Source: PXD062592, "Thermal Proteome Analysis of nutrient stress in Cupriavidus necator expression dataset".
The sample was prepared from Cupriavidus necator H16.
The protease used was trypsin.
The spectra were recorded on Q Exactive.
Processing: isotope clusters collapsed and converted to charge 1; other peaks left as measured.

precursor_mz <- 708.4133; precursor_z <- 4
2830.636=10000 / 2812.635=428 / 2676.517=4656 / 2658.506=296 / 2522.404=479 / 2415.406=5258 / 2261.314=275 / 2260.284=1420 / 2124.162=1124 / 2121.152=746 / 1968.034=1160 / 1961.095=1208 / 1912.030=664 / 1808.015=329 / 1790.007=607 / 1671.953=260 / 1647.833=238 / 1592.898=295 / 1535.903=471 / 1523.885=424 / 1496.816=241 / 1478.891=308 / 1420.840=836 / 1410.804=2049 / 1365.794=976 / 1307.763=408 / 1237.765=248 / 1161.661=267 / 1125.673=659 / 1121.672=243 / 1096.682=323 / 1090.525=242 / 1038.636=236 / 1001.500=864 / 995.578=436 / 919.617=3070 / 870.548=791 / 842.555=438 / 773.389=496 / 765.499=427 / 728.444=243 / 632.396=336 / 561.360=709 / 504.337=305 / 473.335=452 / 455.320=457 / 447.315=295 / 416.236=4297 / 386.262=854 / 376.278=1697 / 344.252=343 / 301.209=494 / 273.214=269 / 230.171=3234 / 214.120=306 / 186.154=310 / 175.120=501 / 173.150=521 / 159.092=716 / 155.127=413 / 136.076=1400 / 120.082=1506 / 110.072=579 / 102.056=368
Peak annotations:
159.092: immonium W
230.171: whole tag
273.214: a1
301.209: b1
376.278: y1
416.236: b2
842.555: a4
870.548: b4
919.617: y3
1038.636: b6
1121.672: y5
1125.673: b7
1307.763: y6
1410.804: b10
1420.840: y7
1523.885: b11
1592.898: y9
1912.030: b14
1961.095: y13
2415.406: y15
2830.636: prec
Putative peptide: (+229.16)-ADPK(+229.16)PASLGDIWSDWK(+229.16)K(+229.16), probability 99%
Modified residues: a TMT 6/10/11-plex tag on the N-terminus, a TMT 6/10/11-plex tag on K4, a TMT 6/10/11-plex tag on K16 and a TMT 6/10/11-plex tag on K17
Calculated monoisotopic mass: 2829.6200 Da
Precursor error: +1.4 ppm
Matched intensity: 58%
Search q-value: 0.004
Protein: Hypothetical lipoprotein (H16_B2304, Q0JYT8)
Position in protein: 48-64
Species: Cupriavidus necator
Observed mass: 2829.624 Da